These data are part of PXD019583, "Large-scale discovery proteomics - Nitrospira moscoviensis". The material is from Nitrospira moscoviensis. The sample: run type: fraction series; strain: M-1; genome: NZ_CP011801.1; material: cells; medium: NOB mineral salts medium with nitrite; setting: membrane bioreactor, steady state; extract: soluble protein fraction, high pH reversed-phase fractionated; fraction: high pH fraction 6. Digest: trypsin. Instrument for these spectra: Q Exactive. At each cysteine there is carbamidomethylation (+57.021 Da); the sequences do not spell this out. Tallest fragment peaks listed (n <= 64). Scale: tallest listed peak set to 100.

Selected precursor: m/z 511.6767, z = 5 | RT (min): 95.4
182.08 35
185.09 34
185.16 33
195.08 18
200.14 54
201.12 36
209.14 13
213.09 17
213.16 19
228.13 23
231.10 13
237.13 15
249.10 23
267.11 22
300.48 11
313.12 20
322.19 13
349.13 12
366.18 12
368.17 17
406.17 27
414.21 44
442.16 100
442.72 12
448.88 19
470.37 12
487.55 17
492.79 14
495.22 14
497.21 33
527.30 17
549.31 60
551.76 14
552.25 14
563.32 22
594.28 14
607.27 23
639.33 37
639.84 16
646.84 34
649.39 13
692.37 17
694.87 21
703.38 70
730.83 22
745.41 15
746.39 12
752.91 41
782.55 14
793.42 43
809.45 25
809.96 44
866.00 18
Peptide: ETDLEHVILVLNTIRGDRDFAK (confidence 0.90)
Chemical formula: C112H184N32O36; Bonds covered: 7 of 21; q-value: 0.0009; Source protein: precorrin-2 dehydrogenase (NITMOv2_1745, A0A0K2GB39); Species: Nitrospira moscoviensis; Residues whose order the peaks leave open: E1-T2, D3-V7, N12-R18, D19-K22
Assignments: y11²⁺ (646.84); y12²⁺ (703.38); y13²⁺ (752.91); y14²⁺ (809.45); y15²⁺ (866.00); b2 (231.10); b18³⁺ (692.37); y2-H2O (200.14); y2-NH3 (201.12); y12-NH3²⁺ (694.87); b2-H2O (213.09); int. EHV (366.18); y14²⁺ M+1 (809.96)